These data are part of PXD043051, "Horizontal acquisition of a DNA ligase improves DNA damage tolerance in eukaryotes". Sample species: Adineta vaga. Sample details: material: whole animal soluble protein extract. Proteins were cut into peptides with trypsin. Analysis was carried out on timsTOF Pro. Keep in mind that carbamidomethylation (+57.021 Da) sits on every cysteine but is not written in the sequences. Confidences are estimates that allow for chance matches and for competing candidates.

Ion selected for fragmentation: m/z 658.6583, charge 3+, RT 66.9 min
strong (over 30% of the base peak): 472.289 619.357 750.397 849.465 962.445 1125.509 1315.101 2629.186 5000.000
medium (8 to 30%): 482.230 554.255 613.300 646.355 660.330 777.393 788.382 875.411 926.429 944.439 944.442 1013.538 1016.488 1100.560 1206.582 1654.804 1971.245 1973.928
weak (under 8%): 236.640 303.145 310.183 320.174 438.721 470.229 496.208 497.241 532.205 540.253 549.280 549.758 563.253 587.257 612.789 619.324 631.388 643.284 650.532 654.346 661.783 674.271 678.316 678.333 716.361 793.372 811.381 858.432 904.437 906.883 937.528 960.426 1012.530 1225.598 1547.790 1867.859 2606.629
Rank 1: YRPGWQSSYVMFPISR
How sure: 99%
PTMs: none
Formula: C92H132N24O23S
Share of listed intensity explained: 53%
Precursor neutral mass: 1972.953 Da
Residues whose order the peaks leave open: Y1-R2, P3-W5, P13-R16
Fragment ions: {"303.145": "b2-NH3", "310.183": "y5^2+", "320.174": "b2", "472.289": "y4", "554.255": "b9-H2O^2+", "563.253": "b9^2+", "612.789": "b10^2+", "619.357": "y5", "643.284": "int PGWQSS", "660.330": "b5", "678.316": "b11^2+", "750.397": "y6", "788.382": "b6", "849.465": "y7", "875.411": "b7", "944.439": "b8-H2O", "962.445": "b8", "1012.530": "y8", "1013.538": "y8 isotope", "1125.509": "b9", "1206.582": "b10-H2O", "1654.804": "y14"}